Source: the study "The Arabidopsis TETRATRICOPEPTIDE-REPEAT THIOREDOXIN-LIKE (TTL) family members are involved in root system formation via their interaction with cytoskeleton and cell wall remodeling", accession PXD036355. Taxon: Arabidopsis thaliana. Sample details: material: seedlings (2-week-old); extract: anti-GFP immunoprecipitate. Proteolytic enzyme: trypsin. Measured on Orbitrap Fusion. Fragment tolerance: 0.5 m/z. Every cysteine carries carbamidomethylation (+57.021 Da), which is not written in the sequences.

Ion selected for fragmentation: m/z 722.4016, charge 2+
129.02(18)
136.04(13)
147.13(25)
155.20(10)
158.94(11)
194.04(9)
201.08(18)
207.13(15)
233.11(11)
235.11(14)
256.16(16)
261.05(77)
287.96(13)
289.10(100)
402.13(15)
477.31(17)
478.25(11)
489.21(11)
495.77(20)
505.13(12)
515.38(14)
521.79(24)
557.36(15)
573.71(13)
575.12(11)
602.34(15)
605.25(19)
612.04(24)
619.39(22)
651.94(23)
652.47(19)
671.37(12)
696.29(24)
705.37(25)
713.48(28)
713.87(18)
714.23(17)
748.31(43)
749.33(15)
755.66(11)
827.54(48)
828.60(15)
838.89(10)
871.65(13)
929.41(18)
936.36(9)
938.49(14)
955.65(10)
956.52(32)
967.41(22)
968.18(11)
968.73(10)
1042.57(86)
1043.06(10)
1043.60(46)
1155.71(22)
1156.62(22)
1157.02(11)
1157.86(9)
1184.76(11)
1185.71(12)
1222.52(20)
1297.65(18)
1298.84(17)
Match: (+26)-DFLSQGVRPSALK
Conf.: 75%
Observed mass: 1442.789 Da
Annotated peaks: 147.13 y1 +K, 515.38 y5, 671.37 y6 +R, 827.54 y8 +GV, 955.65 y9 +Q, 1042.57 y10 +S, 521.79 y10++, 1155.71 y11 +L, 651.94 y12++ +F, 289.10 b2 +(+26)-DF, 402.13 b3 +L, 489.21 b4 +S, 929.41 b8, 1297.65 b12, 129.02 y1-H2O, 938.49 y9-NH3, 261.05 a2, 713.48 p-H2O++, 828.60 y8 M+1, 1298.84 b12 M+1